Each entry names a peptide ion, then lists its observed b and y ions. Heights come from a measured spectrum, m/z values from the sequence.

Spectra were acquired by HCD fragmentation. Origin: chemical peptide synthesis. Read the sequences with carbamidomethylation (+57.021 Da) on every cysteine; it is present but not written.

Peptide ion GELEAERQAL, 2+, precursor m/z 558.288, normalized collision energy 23
132.102 ... 0.15 y1
187.071 ... 0.40 b2
203.139 ... 0.19 y2
300.155 ... 0.31 b3
331.198 ... 0.04 y3
429.198 ... 0.19 b4
457.222 ... 0.20 b8++
465.256 ... 0.55 y8++
487.299 ... 0.19 y4
492.741 ... 0.36 b9++
500.235 ... 0.07 b5
616.341 ... 0.32 y5
629.278 ... 0.09 b6
687.378 ... 1.00 y6
785.379 ... 0.11 b7
816.421 ... 0.76 y7
913.437 ... 0.30 b8
929.505 ... 0.30 y8
984.474 ... 0.14 b9

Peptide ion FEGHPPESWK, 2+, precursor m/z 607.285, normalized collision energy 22
147.113 ... 0.07 y1
277.118 ... 0.05 b2
333.192 ... 0.03 y2
334.140 ... 0.02 b3
420.224 ... 0.08 y3
440.719 ... 0.06 y7++
469.230 ... 0.40 y8++
471.199 ... 0.63 b4
533.751 ... 0.07 y9++
568.251 ... 0.05 b5
646.320 ... 0.07 y5
743.372 ... 1.00 y6
794.347 ... 0.07 b7
880.431 ... 0.02 y7
881.379 ... 0.04 b8
937.453 ... 0.08 y8
1067.458 ... 0.08 b9

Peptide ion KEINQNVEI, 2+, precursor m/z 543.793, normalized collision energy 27
132.102 ... 0.44 y1
258.145 ... 0.03 b2
261.145 ... 0.20 y2
307.169 ... 0.05 b5++
360.213 ... 0.03 y3
364.190 ... 0.41 b6++
371.229 ... 0.20 b3
413.725 ... 0.21 b7++
474.256 ... 0.02 y4
478.246 ... 0.04 b8++
485.272 ... 0.07 b4
613.330 ... 0.21 b5
716.357 ... 0.02 y6
727.373 ... 0.67 b6
826.442 ... 1.00 b7
955.484 ... 0.74 b8

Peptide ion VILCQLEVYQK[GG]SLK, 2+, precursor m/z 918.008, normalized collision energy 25
147.113 ... 0.11 y1
213.160 ... 0.53 b2
260.197 ... 0.08 y2
326.244 ... 0.26 b3
347.229 ... 0.30 y3
486.274 ... 0.14 b4
589.367 ... 0.25 y4
614.333 ... 0.26 b5
675.375 ... 0.04 y10++
717.425 ... 0.34 y5
727.417 ... 0.28 b6
755.390 ... 0.66 y11++
811.932 ... 1.00 y12++
856.460 ... 0.26 b7
868.474 ... 0.11 y13++
880.489 ... 0.92 y6
955.528 ... 0.24 b8
979.557 ... 0.64 y7
1108.600 ... 1.00 y8
1118.591 ... 0.07 b9
1221.684 ... 0.60 y9
1246.650 ... 0.04 b10
1349.742 ... 0.42 y10
1488.788 ... 0.06 b11
1509.773 ... 0.35 y11
1622.857 ... 0.13 y12

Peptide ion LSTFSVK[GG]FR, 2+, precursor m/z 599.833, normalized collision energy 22
175.119 ... 0.12 y1
201.123 ... 0.24 b2
302.171 ... 0.09 b3
322.187 ... 0.22 y2
375.716 ... 0.04 y5++
449.251 ... 0.16 y6++
499.775 ... 0.73 y7++
543.291 ... 0.41 y8++
564.325 ... 0.50 y3
635.340 ... 0.06 b6
663.394 ... 0.36 y4
750.426 ... 1.00 y5
877.478 ... 0.07 b7
897.494 ... 0.59 y6
998.542 ... 0.32 y7
1024.546 ... 0.06 b8
1085.574 ... 0.17 y8

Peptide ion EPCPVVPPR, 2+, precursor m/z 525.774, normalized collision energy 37
175.119 ... 0.22 y1
227.103 ... 0.02 b2
272.172 ... 0.07 y2
332.711 ... 0.11 y6++
369.224 ... 1.00 y3
387.133 ... 0.05 b3
412.726 ... 0.04 y7++
468.293 ... 0.38 y4
567.361 ... 0.18 y5
664.414 ... 0.89 y6
824.445 ... 0.19 y7

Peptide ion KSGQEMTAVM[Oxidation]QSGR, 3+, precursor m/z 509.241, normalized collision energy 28
175.119 ... 0.05 y1
216.134 ... 0.01 b2
224.119 ... 0.01 y4++
232.140 ... 0.08 y2
265.632 ... 0.08 b5++
297.637 ... 0.25 y5++
319.172 ... 0.25 y3
347.171 ... 0.26 y6++
381.676 ... 0.08 b7++
382.690 ... 0.07 y7++
401.214 ... 0.05 b4
417.195 ... 0.06 b8++
433.213 ... 0.05 y8++
447.231 ... 0.60 y4
466.729 ... 0.03 b9++
530.257 ... 0.49 b5
540.247 ... 0.01 b10++
594.266 ... 1.00 y5
661.297 ... 0.17 b6
693.335 ... 0.34 y6
762.345 ... 0.21 b7
764.372 ... 0.18 y7
833.382 ... 0.71 b8
865.420 ... 0.10 y8
932.451 ... 0.23 b9
1079.486 ... 0.01 b10

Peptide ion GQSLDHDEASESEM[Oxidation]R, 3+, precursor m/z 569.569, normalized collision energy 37
175.119 ... 0.31 y1
186.087 ... 1.00 b2
226.102 ... 0.02 y3++
269.618 ... 0.07 y4++
273.119 ... 0.14 b3
322.154 ... 0.36 y2
377.655 ... 0.02 y6++
451.197 ... 0.20 y3
538.229 ... 0.91 y4
603.738 ... 0.27 y10++
638.289 ... 0.05 b6
661.252 ... 0.19 y11++
667.272 ... 0.33 y5
717.794 ... 0.05 y12++
753.316 ... 0.10 b7
754.304 ... 0.44 y6
825.341 ... 0.22 y7
882.359 ... 0.12 b8
953.396 ... 0.07 b9
954.383 ... 0.16 y8
1040.428 ... 0.03 b10
1069.410 ... 0.19 y9
1206.469 ... 0.02 y10

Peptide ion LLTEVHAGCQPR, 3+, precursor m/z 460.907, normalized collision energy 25
227.175 ... 0.11 b2
272.172 ... 0.02 y2
413.193 ... 0.17 y7++
462.727 ... 0.14 y8++
527.248 ... 0.05 y9++
560.261 ... 0.02 y4
577.772 ... 1.00 y10++
617.282 ... 0.11 y5
634.314 ... 0.26 y11++
688.320 ... 0.14 y6
825.378 ... 0.07 y7
924.447 ... 0.02 y8